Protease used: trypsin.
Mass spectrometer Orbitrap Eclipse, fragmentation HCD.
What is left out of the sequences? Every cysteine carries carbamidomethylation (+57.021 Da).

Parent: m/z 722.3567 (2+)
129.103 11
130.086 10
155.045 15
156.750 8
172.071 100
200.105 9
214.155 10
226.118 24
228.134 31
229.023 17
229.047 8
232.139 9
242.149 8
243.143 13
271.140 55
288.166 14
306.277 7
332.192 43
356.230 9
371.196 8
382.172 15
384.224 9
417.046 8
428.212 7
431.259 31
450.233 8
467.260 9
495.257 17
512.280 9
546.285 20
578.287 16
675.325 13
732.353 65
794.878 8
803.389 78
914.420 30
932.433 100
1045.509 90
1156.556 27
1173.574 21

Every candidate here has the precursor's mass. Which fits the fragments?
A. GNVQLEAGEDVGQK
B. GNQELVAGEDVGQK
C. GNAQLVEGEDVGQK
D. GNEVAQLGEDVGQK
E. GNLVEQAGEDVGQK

A.

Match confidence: confident, 99%
Annotated peaks:
932.433,y(9)
172.071,b(2)
1045.509,y(10)
803.389,y(8)
732.353,y(7)
271.140,b(3)
332.192,y(3)
431.259,y(4)
228.134,int(VQ)
914.420,y(9)-18
1156.556,y(11)-17
1173.574,y(11)
546.285,y(5)
495.257,b(5)-17
578.287,y(11)-18^2+
155.045,b(2)-17
382.172,b(4)-17
243.143,a(3)
675.325,y(6)
129.103,y(1)-18
214.155,int(QL-28)
130.086,y(1)-17
512.280,b(5)
242.149,int(QL)